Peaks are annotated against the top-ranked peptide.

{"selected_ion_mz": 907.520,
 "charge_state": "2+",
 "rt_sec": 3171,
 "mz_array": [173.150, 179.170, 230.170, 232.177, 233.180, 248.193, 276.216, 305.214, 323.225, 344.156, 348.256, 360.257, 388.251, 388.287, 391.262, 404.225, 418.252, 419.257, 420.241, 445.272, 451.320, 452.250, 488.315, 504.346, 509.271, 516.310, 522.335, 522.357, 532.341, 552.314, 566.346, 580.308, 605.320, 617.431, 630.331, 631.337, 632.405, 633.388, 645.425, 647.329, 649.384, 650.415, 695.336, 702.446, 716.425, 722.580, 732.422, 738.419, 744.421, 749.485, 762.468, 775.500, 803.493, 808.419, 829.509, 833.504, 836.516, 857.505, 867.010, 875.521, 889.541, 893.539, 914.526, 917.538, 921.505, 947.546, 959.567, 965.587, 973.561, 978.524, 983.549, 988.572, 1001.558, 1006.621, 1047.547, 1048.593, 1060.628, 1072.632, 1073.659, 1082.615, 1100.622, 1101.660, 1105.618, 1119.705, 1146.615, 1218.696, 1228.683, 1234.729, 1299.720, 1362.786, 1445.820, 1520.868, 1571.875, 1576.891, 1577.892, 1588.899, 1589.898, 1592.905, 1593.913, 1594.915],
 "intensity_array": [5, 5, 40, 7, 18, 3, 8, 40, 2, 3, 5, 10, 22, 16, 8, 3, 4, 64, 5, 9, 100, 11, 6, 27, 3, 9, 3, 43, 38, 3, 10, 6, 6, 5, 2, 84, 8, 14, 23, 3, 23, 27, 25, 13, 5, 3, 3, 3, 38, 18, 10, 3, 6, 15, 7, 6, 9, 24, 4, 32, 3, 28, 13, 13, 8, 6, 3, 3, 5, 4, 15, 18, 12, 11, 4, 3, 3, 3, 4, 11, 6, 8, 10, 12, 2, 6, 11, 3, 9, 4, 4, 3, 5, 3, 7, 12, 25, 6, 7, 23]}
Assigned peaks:
451.320 y1
522.357 y2
650.415 y3
749.485 y4
836.516 y5
893.539 y6
1006.621 y7
1119.705 y8
1234.729 y9
1362.786 y11
452.250 b1
509.271 b2
580.308 b3
695.336 b4
808.419 b5
921.505 b6
978.524 b7
504.346 y2-H2O
632.405 y3-H2O
633.388 y3-NH3
875.521 y6-H2O
445.272 b2-CH4SO
516.310 b3-CH4SO
631.337 b4-CH4SO
744.421 b5-CH4SO
857.505 b6-CH4SO
914.526 b7-CH4SO
1001.558 b8-CH4SO
1047.547 b8-H2O
1100.622 b9-CH4SO
1146.615 b9-H2O
1228.683 b10-CH4SO
1299.720 b11-CH4SO
552.314 a3
305.214 intact tag
What it could be:
  [+304.2071]-M[+15.9949]GADLLGSVQAK[+304.2071] (99%)
Mods: a TMTpro tag on the N-terminus, oxidation on M1 and a TMTpro tag on K12
Monoisotopic mass: 1813.0265 Da
Bond coverage: 11 of 11
Order not fixed by the main ion series: none

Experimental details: In terms of species, the sample is from Rattus norvegicus. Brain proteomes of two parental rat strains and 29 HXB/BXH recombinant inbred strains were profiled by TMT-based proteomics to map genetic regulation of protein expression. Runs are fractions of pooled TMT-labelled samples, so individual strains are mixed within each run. Sample details: material: whole brain. Peptides were produced with trypsin as the protease. MS instrument: Orbitrap Fusion | fragmentation: HCD.